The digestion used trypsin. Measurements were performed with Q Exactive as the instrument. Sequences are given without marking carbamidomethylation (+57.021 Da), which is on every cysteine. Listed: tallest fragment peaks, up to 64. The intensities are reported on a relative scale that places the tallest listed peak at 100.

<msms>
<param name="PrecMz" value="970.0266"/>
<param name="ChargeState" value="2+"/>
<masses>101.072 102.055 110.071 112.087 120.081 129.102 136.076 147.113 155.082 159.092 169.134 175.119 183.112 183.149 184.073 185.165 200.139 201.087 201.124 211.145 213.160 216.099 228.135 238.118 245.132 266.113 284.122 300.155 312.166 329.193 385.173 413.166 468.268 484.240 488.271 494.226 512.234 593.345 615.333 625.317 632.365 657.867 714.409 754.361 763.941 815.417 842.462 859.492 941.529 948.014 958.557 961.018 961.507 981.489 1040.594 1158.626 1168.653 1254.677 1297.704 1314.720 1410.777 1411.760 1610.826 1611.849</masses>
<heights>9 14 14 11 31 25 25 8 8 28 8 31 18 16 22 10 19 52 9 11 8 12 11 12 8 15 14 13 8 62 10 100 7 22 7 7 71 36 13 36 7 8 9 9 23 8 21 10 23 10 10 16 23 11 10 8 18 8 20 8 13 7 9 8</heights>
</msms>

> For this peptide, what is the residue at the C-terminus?
R (arginine).

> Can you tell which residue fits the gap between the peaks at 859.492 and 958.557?
It works out to 99.065, which fits valine (V) (residue mass 99.068).

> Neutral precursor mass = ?
1938.039 Da, which is the difference m/z − 1.00728 multiplied by 2.

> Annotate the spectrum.
175.119: y1 +R, 329.193: y3 +PG, 632.365: y5 +FR, 859.492: y7 +NI, 958.557: y8 +V, 593.345: y10^2+ +QV, 1314.720: y11 +E, 657.867: y11^2+, 714.409: y12^2+ +I, 763.941: y13^2+ +V, 284.122: b3 +[Gln->pyro-Glu]-QTA, 413.166: b4 +E, 512.234: b5 +V, 625.317: b6 +I, 754.361: b7 +E, 981.489: b9 +QV, 312.166: y3-NH3, 468.268: y4-NH3, 615.333: y5-NH3, 842.462: y7-NH3, 941.529: y8-NH3, 1040.594: y9-NH3, 1168.653: y10-NH3, 1297.704: y11-NH3, 1410.777: y12-NH3, 266.113: b3-H2O, 494.226: b5-H2O, 385.173: a4, 484.240: a5, 961.018: precursor-H2O^2+, 961.507: precursor-NH3^2+, 155.082: int PG, 185.165: int VI-CO, 200.139: int QV-CO, 201.087: int AE, 213.160: int VI, 228.135: int QV, 300.155: int AEV, 101.072: Imm-Q, 102.055: Imm-E, 112.087: Imm-R-NH3, 120.081: Imm-F

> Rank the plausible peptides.
- [Gln->pyro-Glu]-QTAEVIEQVVNIFRPGR (0.99)

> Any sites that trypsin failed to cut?
Missed sites: 0.